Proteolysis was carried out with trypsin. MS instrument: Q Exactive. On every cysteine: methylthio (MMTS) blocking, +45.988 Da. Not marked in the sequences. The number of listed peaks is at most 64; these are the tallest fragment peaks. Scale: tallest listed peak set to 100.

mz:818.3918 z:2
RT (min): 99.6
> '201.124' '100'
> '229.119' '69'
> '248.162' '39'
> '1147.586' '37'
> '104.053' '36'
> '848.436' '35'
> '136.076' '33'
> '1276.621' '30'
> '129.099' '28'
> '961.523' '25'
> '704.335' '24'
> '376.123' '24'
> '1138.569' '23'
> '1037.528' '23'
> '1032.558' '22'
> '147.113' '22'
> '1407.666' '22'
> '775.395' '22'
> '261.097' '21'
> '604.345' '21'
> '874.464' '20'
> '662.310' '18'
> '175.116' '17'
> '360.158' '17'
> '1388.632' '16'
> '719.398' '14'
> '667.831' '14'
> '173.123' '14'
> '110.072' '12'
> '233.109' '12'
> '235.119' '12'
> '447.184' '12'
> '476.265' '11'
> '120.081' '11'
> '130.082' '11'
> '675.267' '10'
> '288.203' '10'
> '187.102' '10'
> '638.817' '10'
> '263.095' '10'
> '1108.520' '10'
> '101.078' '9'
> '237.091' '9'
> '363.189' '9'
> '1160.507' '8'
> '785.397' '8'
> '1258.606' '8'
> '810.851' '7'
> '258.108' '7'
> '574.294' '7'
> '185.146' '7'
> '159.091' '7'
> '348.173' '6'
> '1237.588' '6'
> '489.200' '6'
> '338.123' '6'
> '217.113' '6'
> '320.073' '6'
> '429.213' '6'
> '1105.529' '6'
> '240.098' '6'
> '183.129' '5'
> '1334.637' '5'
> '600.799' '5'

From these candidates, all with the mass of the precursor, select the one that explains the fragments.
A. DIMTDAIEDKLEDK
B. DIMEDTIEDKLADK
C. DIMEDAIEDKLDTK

C, peptide DIMEDAIEDKLDTK.

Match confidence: 99%
Interpreted peaks: 104.053 M immonium, 147.113 y1, 201.124 a2, 229.119 b2, 248.162 y2, 360.158 b3, 363.189 y3, 476.265 y4, 489.200 b4, 574.294 y10²⁺, 638.817 y11²⁺, 675.267 b6, 704.335 y12²⁺, 719.398 y6, 848.436 y7, 961.523 y8, 1032.558 y9, 1147.586 y10, 1160.507 b10, 1258.606 y11-H2O, 1276.621 y11, 1388.632 b12, 1407.666 y12